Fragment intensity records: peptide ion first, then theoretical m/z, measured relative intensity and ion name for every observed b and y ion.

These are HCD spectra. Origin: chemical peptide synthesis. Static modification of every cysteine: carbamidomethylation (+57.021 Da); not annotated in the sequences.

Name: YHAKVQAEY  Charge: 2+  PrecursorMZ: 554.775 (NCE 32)
> 182.081 33 = y1
> 300.169 2 = b5(2+)
> 301.130 100 = b2
> 311.124 6 = y2
> 364.198 6 = b6(2+)
> 372.167 22 = b3
> 382.161 3 = y3
> 399.716 10 = b7(2+)
> 464.238 29 = b8(2+)
> 473.243 57 = y8(2+)
> 500.262 5 = b4
> 510.219 3 = y4
> 599.330 14 = b5
> 727.389 15 = b6
> 737.383 11 = y6
> 798.426 17 = b7
> 808.420 58 = y7
> 927.468 13 = b8
> 945.479 7 = y8

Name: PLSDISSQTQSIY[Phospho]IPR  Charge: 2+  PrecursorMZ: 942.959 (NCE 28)
> 175.119 5 = y1
> 211.144 25 = b2
> 272.172 66 = y2
> 298.176 17 = b3
> 385.256 22 = y3
> 413.203 78 = b4
> 526.287 36 = b5
> 613.319 16 = b6
> 628.285 46 = y4
> 680.319 1 = y11(2+)
> 700.351 5 = b7
> 736.861 1 = y12(2+)
> 741.370 20 = y5
> 828.410 61 = b8
> 837.890 3 = y14(2+)
> 929.457 8 = b9
> 956.460 6 = y7
> 1057.516 63 = b10
> 1144.548 5 = b11
> 1185.566 4 = y9
> 1257.632 4 = b12
> 1272.598 47 = y10
> 1359.630 100 = y11
> 1472.714 18 = y12
> 1500.662 6 = b13
> 1587.741 9 = y13
> 1613.746 12 = b14
> 1674.773 23 = y14
> 1787.858 1 = y15

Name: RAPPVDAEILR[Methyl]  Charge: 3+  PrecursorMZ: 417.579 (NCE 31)
> 163.103 25 = b3(2+)
> 189.135 41 = y1
> 211.629 23 = b4(2+)
> 228.146 100 = b2
> 261.163 3 = b5(2+)
> 302.219 32 = y2
> 318.677 3 = b6(2+)
> 325.198 83 = b3
> 415.303 61 = y3
> 422.251 3 = b4
> 521.319 26 = b5
> 544.345 51 = y4
> 615.382 42 = y5
> 636.346 72 = b6
> 707.383 12 = b7
> 730.409 85 = y6
> 829.478 5 = y7
> 836.426 9 = b8

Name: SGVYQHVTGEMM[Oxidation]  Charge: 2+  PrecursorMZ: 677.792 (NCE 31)
> 145.061 5 = b2
> 166.053 100 = y1
> 244.129 21 = b3
> 297.094 78 = y2
> 407.193 4 = b4
> 426.136 2 = y3
> 436.717 2 = b8(2+)
> 483.158 8 = y4
> 529.749 8 = b10(2+)
> 535.251 4 = b5
> 584.205 7 = y5
> 672.310 26 = b6
> 683.274 2 = y6
> 771.378 37 = b7
> 820.333 8 = y7
> 872.426 24 = b8
> 929.448 11 = b9
> 948.391 4 = y8
> 1058.490 56 = b10
> 1111.455 13 = y9
> 1189.531 18 = b11

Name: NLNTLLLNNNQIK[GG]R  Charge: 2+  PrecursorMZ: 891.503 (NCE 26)
> 175.119 22 = y1
> 228.134 49 = b2
> 417.257 18 = y2
> 443.225 27 = b4
> 530.341 16 = y3
> 556.309 26 = b5
> 557.310 8 = y8(2+)
> 669.393 24 = b6
> 670.394 5 = y10(2+)
> 720.918 9 = y11(2+)
> 772.442 13 = y5
> 777.939 19 = y12(2+)
> 782.477 11 = b7
> 886.485 29 = y6
> 1000.528 87 = y7
> 1113.612 100 = y8
> 1226.696 69 = y9
> 1339.781 27 = y10
> 1440.828 13 = y11
> 1554.871 6 = y12

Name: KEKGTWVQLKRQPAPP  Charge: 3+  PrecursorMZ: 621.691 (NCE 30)
> 258.145 17 = b2
> 386.240 8 = b3
> 397.238 8 = y7(2+)
> 479.261 8 = b8(2+)
> 535.803 17 = b9(2+)
> 599.851 25 = b10(2+)
> 665.373 100 = y6
> 730.388 17 = b6
> 739.417 25 = y13(2+)
> 793.468 50 = y7
> 803.465 50 = y14(2+)
> 829.457 25 = b7
> 867.986 25 = y15(2+)
> 906.552 25 = y8
> 957.515 25 = b8
> 1034.611 17 = y9
> 1070.599 42 = b9
> 1198.694 17 = b10

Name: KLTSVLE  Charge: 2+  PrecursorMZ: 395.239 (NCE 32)
> 148.060 100 = y1
> 242.186 9 = b2
> 261.145 21 = y2
> 343.234 9 = b3
> 430.266 9 = b4
> 529.334 40 = b5
> 642.419 6 = b6

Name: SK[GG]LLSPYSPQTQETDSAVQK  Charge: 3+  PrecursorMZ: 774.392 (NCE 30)
> 147.113 15 = y1
> 275.171 26 = y2
> 330.177 15 = b2
> 370.719 5 = b6(2+)
> 374.240 15 = y3
> 374.695 1 = y7(2+)
> 443.261 31 = b3
> 445.277 10 = y4
> 452.250 1 = b7(2+)
> 495.766 3 = b8(2+)
> 503.246 2 = y9(2+)
> 532.309 29 = y5
> 544.293 2 = b9(2+)
> 553.770 2 = y10(2+)
> 556.345 33 = b4
> 617.799 3 = y11(2+)
> 643.377 57 = b5
> 647.336 20 = y6
> 666.326 100 = y12(2+)
> 709.842 16 = y13(2+)
> 740.430 6 = b6
> 748.384 53 = y7
> 839.900 29 = y15(2+)
> 877.426 63 = y8
> 883.416 12 = y16(2+)
> 903.493 21 = b7
> 990.525 51 = b8
> 1005.485 26 = y9
> 1106.532 51 = y10
> 1215.637 6 = b10
> 1234.591 7 = y11
> 1316.684 2 = b11
> 1331.644 24 = y12
> 1418.676 6 = y13

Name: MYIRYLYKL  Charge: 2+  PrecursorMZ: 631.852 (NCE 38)
> 132.102 11 = y1
> 260.197 46 = y2
> 282.652 2 = b4(2+)
> 295.111 31 = b2
> 364.183 4 = b5(2+)
> 408.195 6 = b3
> 423.260 5 = y3
> 564.296 77 = b4
> 727.360 64 = b5
> 840.444 100 = b6
> 855.509 19 = y6
> 968.593 29 = y7
> 1003.507 73 = b7
> 1131.656 35 = y8